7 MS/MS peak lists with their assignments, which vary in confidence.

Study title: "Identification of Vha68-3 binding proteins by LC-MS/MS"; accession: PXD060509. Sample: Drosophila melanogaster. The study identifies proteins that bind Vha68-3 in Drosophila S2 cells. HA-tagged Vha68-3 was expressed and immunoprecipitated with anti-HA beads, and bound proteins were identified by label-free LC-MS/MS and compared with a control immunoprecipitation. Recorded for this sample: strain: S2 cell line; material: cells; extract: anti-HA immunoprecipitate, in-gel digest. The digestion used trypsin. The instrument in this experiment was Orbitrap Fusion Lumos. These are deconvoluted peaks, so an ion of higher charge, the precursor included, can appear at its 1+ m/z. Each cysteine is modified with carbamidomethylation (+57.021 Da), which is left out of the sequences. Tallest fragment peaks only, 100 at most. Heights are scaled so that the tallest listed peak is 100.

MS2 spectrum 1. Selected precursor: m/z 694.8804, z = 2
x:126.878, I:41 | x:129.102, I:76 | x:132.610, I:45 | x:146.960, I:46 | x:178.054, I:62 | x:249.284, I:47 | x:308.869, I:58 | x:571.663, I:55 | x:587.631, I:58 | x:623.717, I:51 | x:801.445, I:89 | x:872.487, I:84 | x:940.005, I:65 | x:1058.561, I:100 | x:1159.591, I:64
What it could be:
* KTTWASIASQPAK, 90%
Mass error: +0.2 ppm | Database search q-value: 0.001 | Taxon: Drosophila melanogaster
Interpreted peaks: 1058.561 y10; 801.445 y8; 872.487 y9; 129.102 y1-H2O; 1159.591 y11

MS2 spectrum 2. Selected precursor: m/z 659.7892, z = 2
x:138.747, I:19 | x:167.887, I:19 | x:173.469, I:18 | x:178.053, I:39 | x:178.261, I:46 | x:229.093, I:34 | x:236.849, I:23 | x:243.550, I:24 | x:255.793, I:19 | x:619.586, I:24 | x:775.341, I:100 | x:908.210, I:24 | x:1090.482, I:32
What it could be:
* NNSDLPECVDR, 60%
Interpreted peaks: 775.341 y6; 229.093 b2; 1090.482 y9

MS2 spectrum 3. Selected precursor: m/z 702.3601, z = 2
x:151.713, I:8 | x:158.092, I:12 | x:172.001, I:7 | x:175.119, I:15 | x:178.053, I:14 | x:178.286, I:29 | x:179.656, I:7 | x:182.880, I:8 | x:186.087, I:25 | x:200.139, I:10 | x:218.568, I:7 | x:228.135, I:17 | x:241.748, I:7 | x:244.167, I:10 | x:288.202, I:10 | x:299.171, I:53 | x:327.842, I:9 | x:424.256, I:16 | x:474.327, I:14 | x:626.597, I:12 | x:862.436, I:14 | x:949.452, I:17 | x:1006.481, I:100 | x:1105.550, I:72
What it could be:
* NALVGSGATETLDR, 90%
Mass error: +0.3 ppm | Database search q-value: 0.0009 | Taxon: Drosophila melanogaster
Interpreted peaks: 1006.481 y10; 1105.550 y11; 299.171 b3; 186.087 b2; 949.452 y9; 175.119 y1; 862.436 y8; 158.092 a2

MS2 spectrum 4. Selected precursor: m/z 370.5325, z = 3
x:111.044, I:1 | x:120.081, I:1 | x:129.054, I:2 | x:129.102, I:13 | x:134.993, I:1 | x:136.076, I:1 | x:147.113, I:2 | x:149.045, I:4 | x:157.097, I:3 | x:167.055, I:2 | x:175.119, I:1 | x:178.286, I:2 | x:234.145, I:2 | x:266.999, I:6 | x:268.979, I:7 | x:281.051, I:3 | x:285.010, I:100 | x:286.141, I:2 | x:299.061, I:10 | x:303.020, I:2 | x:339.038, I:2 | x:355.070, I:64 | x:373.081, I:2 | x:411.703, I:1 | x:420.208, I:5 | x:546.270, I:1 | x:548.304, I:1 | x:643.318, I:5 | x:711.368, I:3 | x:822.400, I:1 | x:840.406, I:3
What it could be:
* IGVEYKGESK, 90%
Mass error: -0.7 ppm | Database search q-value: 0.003
Interpreted peaks: 129.102 y1-H2O; 420.208 y4; 840.406 y7; 711.368 y6; 234.145 y2; 147.113 y1; 822.400 y7-H2O; 548.304 y5; 136.076 Imm-Y; 411.703 y7-H2O++

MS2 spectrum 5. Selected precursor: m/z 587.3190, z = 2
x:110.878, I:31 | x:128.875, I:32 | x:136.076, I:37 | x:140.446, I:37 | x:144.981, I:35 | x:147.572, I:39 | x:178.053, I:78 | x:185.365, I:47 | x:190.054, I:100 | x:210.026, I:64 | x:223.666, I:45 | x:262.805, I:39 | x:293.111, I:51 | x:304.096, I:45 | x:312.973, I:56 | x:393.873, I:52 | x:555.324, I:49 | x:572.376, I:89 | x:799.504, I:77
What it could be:
* [+42.0106]-M[+15.9949]NANLPISKK, 90%
Mass error: +0.9 ppm | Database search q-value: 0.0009
Interpreted peaks: 190.054 b1; 572.376 y5; 799.504 y7; 304.096 b2

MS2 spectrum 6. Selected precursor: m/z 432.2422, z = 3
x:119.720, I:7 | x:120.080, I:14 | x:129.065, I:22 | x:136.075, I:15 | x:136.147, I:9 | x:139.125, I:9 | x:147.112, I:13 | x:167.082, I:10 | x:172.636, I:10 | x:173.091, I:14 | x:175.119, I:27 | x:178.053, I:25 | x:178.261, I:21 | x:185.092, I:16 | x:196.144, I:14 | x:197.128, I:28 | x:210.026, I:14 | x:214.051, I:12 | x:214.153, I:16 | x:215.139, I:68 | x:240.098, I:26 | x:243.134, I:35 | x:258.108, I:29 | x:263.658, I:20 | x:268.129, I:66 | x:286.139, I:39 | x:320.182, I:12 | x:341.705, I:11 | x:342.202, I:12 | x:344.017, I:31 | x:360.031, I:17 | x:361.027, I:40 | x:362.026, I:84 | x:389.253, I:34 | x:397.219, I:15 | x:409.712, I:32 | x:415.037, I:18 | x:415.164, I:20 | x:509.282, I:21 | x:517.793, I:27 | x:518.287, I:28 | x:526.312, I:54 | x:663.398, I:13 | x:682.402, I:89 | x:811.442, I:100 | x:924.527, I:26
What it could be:
* IEQIEGVHTIR, 99%
Mass error: +0.5 ppm | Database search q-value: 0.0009
Interpreted peaks: 811.442 y7; 682.402 y6; 215.139 a2; 268.129 internal EGV-H2O; 526.312 y4; 286.139 internal EGV; 243.134 b2; 389.253 y3; 258.108 internal EQ; 518.287 y9-NH3++; 175.119 y1; 517.793 y9-H2O++; 924.527 y8; 240.098 internal EQ-H2O; 509.282 y4-NH3; 263.658 y4++; 397.219 y7-H2O++; 341.705 y6++

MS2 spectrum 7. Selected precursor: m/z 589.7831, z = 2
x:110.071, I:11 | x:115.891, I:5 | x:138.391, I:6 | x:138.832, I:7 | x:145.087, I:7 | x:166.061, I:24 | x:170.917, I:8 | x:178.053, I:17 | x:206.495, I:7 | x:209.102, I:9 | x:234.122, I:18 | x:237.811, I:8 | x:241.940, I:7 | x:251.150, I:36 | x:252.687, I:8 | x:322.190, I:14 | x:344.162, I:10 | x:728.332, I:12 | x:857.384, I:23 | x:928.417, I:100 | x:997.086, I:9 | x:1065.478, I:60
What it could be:
* IHAEEGGFYR, 90%
Mass error: +0.0 ppm | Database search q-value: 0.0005 | Taxon: Drosophila melanogaster
Interpreted peaks: 928.417 y8; 1065.478 y9; 251.150 b2; 857.384 y7; 322.190 b3; 728.332 y6; 110.071 Imm-H; 209.102 internal HA